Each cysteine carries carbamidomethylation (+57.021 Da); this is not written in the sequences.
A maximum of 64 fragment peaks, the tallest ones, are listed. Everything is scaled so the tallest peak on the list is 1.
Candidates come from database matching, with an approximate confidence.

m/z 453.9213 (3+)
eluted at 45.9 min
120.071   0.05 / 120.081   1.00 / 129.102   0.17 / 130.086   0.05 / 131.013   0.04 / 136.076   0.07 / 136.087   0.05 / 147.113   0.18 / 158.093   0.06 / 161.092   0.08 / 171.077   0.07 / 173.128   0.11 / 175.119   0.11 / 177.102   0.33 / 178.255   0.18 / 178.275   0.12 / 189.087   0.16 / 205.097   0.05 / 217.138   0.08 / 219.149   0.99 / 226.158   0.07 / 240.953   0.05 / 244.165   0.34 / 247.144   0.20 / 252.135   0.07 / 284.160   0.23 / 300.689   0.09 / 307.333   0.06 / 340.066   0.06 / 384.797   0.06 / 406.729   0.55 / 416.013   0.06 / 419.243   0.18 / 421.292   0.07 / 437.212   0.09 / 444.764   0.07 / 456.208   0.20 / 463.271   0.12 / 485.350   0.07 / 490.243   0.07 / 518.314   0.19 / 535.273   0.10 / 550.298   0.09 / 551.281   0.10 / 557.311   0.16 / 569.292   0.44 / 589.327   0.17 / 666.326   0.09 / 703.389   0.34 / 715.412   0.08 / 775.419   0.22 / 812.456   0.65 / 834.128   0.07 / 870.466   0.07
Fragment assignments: y1 147.113, y2 244.165, y5++ 300.689, y7 812.456, y7++ 406.729, y8++ 463.271, y10++ 557.311, b2 247.144, y1-H2O 129.102, y1-NH3 130.086, a2 219.149, int(TS-CO) 161.092, int(TS-H2O) 171.077, int(TS) 189.087, int(PDDK) 456.208, int(PDDKI) 569.292, immonium F 120.081
Potential peptides:
1) FVTSLPDDKIPK 0.99
Modifications: none; Molecular formula: C63H102N14O19; Calculated monoisotopic mass: 1358.7446 Da; Mass error: -1.8 ppm; Cleavages seen: 6 of 11; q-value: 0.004; Protein: Tripeptidyl-peptidase 2 (Tpp2, Q64514); Residues: 950-961; Protein's organism: Mus musculus; Neutral mass: 1358.742 Da; Peptide ends: one end was not made by the enzyme; Order not fixed by the main ion series: F1-V2, T3-S4, P6-D7, D8-I10

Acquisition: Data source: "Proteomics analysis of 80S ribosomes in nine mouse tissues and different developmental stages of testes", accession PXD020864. The material is from Mus musculus. Recorded for this sample: material: testis; time: 4 weeks postnatal; extract: 80S ribosome (monosome) proteins. The peptides come from proteins digested with trypsin. Setup: Orbitrap Fusion Lumos, HCD.